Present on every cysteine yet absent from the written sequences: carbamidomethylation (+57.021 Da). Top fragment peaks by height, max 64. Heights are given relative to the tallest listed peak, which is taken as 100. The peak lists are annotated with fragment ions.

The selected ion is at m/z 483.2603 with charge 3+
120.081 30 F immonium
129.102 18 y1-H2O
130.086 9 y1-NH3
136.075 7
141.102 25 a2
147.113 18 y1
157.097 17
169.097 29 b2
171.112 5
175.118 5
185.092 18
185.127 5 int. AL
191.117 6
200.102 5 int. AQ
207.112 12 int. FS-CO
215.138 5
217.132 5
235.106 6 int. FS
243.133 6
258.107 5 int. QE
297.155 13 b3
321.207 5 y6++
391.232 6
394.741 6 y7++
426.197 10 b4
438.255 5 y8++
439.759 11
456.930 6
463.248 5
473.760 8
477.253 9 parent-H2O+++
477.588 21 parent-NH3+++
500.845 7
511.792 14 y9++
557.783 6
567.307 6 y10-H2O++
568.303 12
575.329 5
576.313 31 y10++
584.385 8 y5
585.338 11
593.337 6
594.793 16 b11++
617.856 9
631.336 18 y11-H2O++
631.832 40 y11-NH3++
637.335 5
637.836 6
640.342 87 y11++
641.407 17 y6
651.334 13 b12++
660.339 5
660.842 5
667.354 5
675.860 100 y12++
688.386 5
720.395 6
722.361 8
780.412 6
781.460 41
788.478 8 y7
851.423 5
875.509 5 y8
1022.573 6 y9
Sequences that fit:
1. PAQEFSFGPRALK, probability 0.99
Modified residues: none
Theoretical neutral mass: 1446.7619 Da
Cleavages seen: 10 of 12

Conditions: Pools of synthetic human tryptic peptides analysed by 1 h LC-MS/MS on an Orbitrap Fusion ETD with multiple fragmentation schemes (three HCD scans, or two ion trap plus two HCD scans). Recorded for this sample: run type: standard. The technique used to fragment the peptides was HCD. Material: synthetic peptides.